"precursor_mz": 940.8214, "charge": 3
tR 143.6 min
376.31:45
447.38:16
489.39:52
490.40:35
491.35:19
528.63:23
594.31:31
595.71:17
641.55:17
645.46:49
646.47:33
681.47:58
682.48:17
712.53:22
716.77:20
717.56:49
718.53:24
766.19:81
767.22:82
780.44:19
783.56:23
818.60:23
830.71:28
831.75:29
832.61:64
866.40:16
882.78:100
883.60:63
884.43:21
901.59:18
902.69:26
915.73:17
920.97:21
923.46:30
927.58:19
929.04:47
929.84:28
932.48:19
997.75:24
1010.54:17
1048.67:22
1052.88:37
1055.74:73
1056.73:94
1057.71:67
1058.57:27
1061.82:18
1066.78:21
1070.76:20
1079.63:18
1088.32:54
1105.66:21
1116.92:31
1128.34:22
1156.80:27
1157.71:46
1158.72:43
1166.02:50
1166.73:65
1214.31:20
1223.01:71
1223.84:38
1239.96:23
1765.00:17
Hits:
#1 [TMT6plex]-LANLAATIC[Carbamidomethyl]SWEDDVNHSFAK[TMT6plex] (prob. 99%)
Monoisotopic mass: 2819.4318 Da | Precursor mass error: +3.7 ppm | Bonds covered: 12 of 20
Annotation: y1 376.31 | y2 447.38 | y3 594.31 | y4 681.47 | y5 818.60 | y6 932.48 | y12^2+ 832.61 | y20^2+ 1239.96 | b4 641.55 | b5 712.53 | b6 783.56 | b8 997.75 | b9 1157.71 | b17^2+ 1070.76 | b20^2+ 1223.01 | y15-H2O^2+ 1010.54 | b17-H2O^2+ 1061.82 | b20-H2O^2+ 1214.31 | y4 iso1 682.48 | b9 iso1 1158.72

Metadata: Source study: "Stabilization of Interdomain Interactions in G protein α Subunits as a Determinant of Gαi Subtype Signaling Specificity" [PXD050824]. The sample was prepared from Homo sapiens. The protease used was trypsin. Measured on Orbitrap Fusion (CID). Fragment m/z values are accurate only to about 0.5.